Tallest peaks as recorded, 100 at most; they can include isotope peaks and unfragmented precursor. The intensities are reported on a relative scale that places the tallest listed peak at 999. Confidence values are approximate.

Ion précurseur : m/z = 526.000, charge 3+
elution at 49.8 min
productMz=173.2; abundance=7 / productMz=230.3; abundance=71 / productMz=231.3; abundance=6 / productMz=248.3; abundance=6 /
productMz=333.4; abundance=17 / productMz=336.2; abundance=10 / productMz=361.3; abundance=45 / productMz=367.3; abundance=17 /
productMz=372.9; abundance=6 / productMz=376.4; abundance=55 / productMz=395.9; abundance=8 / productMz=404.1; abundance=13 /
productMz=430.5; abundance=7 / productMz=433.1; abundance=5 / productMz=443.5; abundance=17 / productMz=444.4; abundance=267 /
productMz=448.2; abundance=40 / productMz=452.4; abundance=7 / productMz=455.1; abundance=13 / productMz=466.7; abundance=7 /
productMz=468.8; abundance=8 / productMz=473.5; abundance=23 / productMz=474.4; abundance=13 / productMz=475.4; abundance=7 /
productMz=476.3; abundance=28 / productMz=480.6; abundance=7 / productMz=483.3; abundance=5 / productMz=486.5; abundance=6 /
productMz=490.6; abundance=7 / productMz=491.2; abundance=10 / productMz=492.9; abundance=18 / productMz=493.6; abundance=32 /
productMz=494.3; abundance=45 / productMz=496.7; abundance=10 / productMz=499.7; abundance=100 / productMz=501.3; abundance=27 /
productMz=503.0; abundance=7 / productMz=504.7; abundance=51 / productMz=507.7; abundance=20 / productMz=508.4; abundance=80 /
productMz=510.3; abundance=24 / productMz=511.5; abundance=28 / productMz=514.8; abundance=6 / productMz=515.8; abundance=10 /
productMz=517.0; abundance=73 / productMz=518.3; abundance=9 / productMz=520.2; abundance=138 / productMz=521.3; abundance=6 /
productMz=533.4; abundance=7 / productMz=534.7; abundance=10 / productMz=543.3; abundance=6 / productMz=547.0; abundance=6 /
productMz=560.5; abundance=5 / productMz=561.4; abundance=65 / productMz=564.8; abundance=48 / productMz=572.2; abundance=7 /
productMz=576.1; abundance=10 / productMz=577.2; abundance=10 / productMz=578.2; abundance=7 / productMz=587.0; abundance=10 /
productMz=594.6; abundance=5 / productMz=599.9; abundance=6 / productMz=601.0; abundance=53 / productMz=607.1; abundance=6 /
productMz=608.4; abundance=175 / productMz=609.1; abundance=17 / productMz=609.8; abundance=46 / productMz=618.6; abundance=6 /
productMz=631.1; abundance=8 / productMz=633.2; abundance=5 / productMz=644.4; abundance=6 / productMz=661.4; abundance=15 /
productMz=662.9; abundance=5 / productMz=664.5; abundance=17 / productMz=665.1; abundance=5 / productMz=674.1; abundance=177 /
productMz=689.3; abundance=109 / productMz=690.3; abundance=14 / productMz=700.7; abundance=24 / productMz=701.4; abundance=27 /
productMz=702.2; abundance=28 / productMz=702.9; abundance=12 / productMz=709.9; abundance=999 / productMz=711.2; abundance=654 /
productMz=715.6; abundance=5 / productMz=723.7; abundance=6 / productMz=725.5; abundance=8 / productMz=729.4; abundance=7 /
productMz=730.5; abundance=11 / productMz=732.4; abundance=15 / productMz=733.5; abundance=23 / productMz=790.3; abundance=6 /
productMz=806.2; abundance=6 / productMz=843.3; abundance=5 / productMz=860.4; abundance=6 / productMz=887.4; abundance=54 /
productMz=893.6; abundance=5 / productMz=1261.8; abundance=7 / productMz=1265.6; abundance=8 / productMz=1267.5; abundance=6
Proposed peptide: (tmt)-MSIQPGK(tmt)K(tmt) (0.99)
Modifications: a TMT 6/10/11-plex tag on the N-terminus, a TMT 6/10/11-plex tag on K7 and a TMT 6/10/11-plex tag on K8
Chemical formula: C62[13C]12H129N14[15N]3O17S
Bonds covered: 6 of 7
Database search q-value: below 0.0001
Measured neutral mass: 1574.978 Da
Ions assigned:
* 376.4 = y1
* 733.5 = y2
* 887.4 = y4
* 444.4 = y4++
* 508.4 = y5++
* 564.8 = y6++
* 608.4 = y7++
* 361.3 = b1
* 448.2 = b2
* 561.4 = b3
* 689.3 = b4
* 601.0 = b7++
* 499.7 = y5-H2O++ or y5-NH3++
* 520.2 = precursor-H2O+++
* 690.3 = b4 isotope

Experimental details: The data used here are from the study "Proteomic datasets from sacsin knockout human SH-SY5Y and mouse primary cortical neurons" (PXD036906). Sampled organism(s): Mus musculus. Digestion: trypsin. Fragmentation: CID. Fragment tolerance: 0.5 m/z.